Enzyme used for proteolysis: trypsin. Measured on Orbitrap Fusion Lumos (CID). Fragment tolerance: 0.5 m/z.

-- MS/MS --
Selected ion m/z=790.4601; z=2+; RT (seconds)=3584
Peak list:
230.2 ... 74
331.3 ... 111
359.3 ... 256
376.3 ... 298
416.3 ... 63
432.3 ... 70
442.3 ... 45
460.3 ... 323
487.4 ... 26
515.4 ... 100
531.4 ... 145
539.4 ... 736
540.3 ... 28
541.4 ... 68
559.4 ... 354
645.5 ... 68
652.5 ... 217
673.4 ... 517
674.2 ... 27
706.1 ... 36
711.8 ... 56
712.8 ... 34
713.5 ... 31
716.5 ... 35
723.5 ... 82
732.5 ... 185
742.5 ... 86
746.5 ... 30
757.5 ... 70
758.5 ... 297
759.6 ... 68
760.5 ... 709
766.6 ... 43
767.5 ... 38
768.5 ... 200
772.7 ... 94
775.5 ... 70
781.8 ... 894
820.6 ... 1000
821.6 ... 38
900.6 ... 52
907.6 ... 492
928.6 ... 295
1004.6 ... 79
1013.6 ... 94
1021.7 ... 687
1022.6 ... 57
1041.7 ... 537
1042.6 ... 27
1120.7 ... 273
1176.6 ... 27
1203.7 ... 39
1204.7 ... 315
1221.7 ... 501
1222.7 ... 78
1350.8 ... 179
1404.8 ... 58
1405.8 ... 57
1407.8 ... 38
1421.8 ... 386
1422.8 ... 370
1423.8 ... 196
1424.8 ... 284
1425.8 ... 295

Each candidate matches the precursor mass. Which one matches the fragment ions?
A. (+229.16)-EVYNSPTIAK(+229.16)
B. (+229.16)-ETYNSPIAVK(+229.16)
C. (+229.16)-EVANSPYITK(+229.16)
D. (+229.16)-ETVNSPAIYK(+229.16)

Candidate D. Matched b and y ions by option: 5 for A, 6 for B, 4 for C and 17 for D.

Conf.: 99%
Identified fragments:
m/z 331.3: a1
m/z 359.3: b1
m/z 376.3: y1
m/z 432.3: a2
m/z 442.3: b2-18
m/z 460.3: b2
m/z 531.4: a3
m/z 539.4: y2
m/z 540.3: y2 M+1
m/z 541.4: b3-18
m/z 559.4: b3
m/z 645.5: a4
m/z 652.5: y3
m/z 673.4: b4
m/z 674.2: b4 M+1
m/z 723.5: y4
m/z 732.5: a5
m/z 742.5: b5-18
m/z 760.5: b5
m/z 781.8: p-18(2+)
m/z 820.6: y5
m/z 821.6: y5 M+1
m/z 900.6: a7
m/z 907.6: y6
m/z 928.6: b7
m/z 1004.6: y7-17
m/z 1013.6: a8
m/z 1021.7: y7
m/z 1022.6: y7 M+1
m/z 1041.7: b8
m/z 1042.6: b8 M+1
m/z 1120.7: y8
m/z 1176.6: a9
m/z 1203.7: y9-18
m/z 1204.7: b9
m/z 1221.7: y9
m/z 1222.7: y9 M+1